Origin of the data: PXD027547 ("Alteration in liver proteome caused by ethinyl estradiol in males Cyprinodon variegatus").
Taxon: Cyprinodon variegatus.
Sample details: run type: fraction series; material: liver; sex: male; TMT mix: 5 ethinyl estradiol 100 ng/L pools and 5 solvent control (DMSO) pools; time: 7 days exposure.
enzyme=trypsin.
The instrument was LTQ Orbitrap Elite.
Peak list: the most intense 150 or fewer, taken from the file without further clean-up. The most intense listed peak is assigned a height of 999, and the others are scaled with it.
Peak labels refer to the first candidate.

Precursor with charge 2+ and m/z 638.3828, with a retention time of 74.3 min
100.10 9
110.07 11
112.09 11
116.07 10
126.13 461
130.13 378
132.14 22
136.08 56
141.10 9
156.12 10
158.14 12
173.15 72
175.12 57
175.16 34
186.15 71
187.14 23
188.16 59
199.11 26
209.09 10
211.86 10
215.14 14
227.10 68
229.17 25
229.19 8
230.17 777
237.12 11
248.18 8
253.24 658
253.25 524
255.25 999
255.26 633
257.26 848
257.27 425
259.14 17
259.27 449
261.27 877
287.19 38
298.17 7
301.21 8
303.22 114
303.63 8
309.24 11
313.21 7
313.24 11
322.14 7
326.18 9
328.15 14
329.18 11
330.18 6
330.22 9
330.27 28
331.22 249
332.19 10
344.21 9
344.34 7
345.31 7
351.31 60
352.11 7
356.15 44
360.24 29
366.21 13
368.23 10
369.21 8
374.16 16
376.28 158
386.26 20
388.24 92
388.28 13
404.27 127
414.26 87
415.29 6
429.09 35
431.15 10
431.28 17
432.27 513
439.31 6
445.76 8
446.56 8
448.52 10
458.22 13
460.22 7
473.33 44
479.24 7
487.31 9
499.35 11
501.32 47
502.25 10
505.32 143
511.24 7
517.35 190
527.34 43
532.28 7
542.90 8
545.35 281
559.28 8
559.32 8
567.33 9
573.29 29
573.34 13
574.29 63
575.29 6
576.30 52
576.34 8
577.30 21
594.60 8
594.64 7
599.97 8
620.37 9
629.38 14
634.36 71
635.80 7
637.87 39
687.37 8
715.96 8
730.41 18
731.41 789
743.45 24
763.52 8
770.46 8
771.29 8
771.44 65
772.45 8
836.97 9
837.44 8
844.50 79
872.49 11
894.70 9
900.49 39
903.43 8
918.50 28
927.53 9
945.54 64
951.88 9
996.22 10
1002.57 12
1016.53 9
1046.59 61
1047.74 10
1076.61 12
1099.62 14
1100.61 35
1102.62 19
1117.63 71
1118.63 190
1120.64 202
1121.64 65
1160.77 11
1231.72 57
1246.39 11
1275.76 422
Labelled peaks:
376.28 → y(1)
505.32 → y(2)
634.36 → y(3)
731.41 → y(4)
366.21 → y(4)++
844.50 → y(5)
945.54 → y(6)
331.22 → b(1)
432.27 → b(2)
545.35 → b(3)
771.44 → b(5)
900.49 → b(6)
487.31 → y(2)-H2O
927.53 → y(6)-H2O
414.26 → b(2)-H2O
527.34 → b(3)-H2O
303.22 → a(1)
404.27 → a(2)
517.35 → a(3)
743.45 → a(5)
872.49 → a(6)
629.38 → precursor-H2O++
1275.76 → precursor
356.15 → internal PEE
230.17 → whole tag
126.13 → reporter
130.13 → reporter
772.45 → b(5) iso1
Assignment: (+229.16)-TTLPEEK(+229.16)
Confidence: confident, 99%
Mods: a TMT 6/10/11-plex tag on the N-terminus and a TMT 6/10/11-plex tag on K7 | Elemental formula: C51[13C]8H100N10[15N]2O18 | Monoisotopic mass: 1274.7488 Da | Precursor error: +1.8 ppm | Matched intensity: 39% | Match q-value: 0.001 | Taxon: Cyprinodon variegatus